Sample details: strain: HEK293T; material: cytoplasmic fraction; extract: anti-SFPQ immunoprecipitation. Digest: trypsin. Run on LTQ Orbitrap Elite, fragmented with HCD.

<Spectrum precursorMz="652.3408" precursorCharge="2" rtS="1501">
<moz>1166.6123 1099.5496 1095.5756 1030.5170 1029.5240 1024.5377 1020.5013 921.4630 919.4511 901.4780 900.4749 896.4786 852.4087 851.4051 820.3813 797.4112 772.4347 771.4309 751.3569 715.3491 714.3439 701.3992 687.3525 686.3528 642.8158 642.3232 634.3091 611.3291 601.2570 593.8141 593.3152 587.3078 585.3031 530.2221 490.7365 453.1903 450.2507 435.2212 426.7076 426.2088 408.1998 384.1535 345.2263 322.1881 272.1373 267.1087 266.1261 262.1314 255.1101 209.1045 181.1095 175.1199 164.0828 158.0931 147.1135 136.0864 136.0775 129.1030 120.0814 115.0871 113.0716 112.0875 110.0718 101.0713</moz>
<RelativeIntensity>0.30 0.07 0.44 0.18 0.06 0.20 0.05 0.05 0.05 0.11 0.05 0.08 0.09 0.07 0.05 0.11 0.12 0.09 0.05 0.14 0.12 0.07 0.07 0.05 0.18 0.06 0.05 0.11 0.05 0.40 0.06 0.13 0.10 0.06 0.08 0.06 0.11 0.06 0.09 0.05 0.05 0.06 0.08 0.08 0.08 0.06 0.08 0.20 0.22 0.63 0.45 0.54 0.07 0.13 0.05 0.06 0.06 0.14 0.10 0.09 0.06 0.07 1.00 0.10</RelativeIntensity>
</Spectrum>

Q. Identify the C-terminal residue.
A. R = arginine.

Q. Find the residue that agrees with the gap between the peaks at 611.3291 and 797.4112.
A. The residue mass of tryptophan (W) is 186.0793, which matches the gap of 186.0821.

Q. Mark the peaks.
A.
175.1199  y1
345.2263  y3
611.3291  y5
797.4112  y6
896.4786  y7
1024.5377  y9
1095.5756  y10
1166.6123  y11
209.1045  b2
408.1998  b5
158.0931  y1-NH3
593.3152  y5-H2O
262.1314  b3-H2O
181.1095  a2
267.1087  HE internal
453.1903  WHE internal
110.0718  immonium H
112.0875  immonium R-NH3

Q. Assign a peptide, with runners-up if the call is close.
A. HAAGAVWHEVAR
Certainty: 0.99
Next best: none close

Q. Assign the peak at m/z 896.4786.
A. The signal at m/z 896.4786 corresponds to y7, namely the last 7 residues (VWHEVAR), charge 1+.

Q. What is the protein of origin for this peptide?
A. Coiled-coil domain-containing protein 85C (CCDC85C, A6NKD9), residues 111 to 122.